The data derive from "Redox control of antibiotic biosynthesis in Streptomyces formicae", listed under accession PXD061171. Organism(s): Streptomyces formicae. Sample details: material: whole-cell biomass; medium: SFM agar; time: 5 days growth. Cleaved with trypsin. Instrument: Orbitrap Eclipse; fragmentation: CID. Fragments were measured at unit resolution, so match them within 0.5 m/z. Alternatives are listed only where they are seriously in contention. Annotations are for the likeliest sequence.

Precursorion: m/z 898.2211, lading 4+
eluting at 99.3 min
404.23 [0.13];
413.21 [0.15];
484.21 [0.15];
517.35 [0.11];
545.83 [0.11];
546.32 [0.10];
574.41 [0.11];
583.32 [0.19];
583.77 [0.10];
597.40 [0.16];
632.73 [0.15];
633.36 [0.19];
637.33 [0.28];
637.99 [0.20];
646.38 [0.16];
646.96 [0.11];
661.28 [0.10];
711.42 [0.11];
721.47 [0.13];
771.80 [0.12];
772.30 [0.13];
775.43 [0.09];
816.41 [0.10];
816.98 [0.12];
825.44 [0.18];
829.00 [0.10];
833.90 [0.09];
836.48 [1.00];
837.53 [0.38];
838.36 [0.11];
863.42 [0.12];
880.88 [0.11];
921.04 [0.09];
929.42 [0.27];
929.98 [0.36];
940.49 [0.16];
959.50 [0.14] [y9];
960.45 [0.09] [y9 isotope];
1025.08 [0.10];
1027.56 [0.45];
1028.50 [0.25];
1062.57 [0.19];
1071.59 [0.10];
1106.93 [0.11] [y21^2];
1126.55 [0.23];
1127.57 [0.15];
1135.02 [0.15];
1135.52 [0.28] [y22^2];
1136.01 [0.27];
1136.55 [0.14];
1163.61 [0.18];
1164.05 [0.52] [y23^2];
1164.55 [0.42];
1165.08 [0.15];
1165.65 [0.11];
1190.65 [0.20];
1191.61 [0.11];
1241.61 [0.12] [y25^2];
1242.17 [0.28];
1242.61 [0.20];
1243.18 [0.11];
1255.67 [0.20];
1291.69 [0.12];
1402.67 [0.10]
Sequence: (+304.21)-TTVAC(+57.02)LSAGVGGADAVTVLPFDHSLGLPDAFAR
Match probability: 90%
Mods: a TMTpro tag on the N-terminus and carbamidomethylation on C5 | Calculated mass: 3588.8571 Da | Precursor error: -0.5 ppm | Matched intensity: 11% | Cleavages seen: 5 of 32 | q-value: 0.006 | Measured neutral mass: 3588.855 Da